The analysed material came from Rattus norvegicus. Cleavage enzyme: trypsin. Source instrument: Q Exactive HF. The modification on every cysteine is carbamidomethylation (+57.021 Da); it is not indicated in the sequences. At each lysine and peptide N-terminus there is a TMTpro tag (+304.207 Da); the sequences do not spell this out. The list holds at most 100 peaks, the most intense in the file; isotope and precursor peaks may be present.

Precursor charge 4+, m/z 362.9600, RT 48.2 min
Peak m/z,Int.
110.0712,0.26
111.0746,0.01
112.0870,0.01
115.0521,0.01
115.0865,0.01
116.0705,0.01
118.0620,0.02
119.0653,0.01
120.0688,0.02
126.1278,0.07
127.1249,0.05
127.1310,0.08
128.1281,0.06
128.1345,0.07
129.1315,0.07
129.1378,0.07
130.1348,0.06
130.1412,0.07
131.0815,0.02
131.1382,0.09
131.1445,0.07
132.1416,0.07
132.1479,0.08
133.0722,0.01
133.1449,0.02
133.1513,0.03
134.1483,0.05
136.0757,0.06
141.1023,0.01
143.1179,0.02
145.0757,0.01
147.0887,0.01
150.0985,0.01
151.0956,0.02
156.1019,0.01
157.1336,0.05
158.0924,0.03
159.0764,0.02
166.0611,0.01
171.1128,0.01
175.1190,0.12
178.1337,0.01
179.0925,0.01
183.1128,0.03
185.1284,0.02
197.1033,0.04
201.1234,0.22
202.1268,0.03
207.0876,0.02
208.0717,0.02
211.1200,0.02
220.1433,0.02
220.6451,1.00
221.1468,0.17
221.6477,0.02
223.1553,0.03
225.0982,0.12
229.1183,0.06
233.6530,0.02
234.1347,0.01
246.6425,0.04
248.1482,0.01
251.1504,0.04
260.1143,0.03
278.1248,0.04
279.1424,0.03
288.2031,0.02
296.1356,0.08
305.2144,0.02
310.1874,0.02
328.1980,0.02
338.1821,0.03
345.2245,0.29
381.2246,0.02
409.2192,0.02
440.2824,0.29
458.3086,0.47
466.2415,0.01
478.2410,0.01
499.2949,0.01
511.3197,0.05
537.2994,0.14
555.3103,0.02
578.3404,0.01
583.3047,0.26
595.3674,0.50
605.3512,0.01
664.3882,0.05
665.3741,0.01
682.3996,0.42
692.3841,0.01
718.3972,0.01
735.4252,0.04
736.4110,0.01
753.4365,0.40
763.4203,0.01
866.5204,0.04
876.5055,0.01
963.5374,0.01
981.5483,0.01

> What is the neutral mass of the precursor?
Computed: 1447.811 Da. Method: (m/z − 1.00728) × 4.

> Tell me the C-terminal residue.
R (arginine).

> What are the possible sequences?
YDLASHLGIR (99%)

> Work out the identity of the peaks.
y1 at 175.1190, y2 at 288.2031, y3 at 345.2245, y4 at 458.3086, y5 at 595.3674, y6 at 682.3996, y7 at 753.4365, y8 at 866.5204, y9 at 981.5483, b2 at 583.3047, y1-NH3 at 158.0924, y3-NH3 at 328.1980, y5-NH3 at 578.3404, y6-H2O at 664.3882, y6-NH3 at 665.3741, y7-H2O at 735.4252, y7-NH3 at 736.4110, y9-H2O at 963.5374, a1 at 440.2824, a2 at 555.3103, int. AS-CO at 131.0815, int. LG-CO at 143.1179, int. LA-CO at 157.1336, int. AS at 159.0764, int. LG at 171.1128, int. LA at 185.1284, int. SH-CO at 197.1033, int. DL-CO at 201.1234, int. SH-H2O at 207.0876, int. HL-CO at 223.1553, int. SH at 225.0982, int. DL at 229.1183, int. HL at 251.1504, int. ASH-H2O at 278.1248, int. ASH at 296.1356, int. SHL at 338.1821, int. LASH at 409.2192, imm H at 110.0712, imm R-NH3 at 112.0870, imm Y at 136.0757, intact tag at 305.2144, reporter at 126.1278, reporter at 127.1249, reporter at 127.1310, reporter at 128.1281, reporter at 128.1345, reporter at 129.1315, reporter at 129.1378, reporter at 130.1348, reporter at 130.1412, reporter at 131.1382, reporter at 131.1445, reporter at 132.1416, reporter at 132.1479, reporter at 133.1449, reporter at 133.1513, reporter at 134.1483, imm H+i at 111.0746, int. DL-CO+i at 202.1268

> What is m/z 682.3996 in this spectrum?
The signal at m/z 682.3996 corresponds to y6, namely the last 6 residues (SHLGIR), charge 1+.

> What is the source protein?
MTCL family member 3 (Mtcl3, A0ABK0L8H3), residues 733 to 742.

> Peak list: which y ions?
y1, y2, y3, y4, y5, y6, y7, y8 and y9.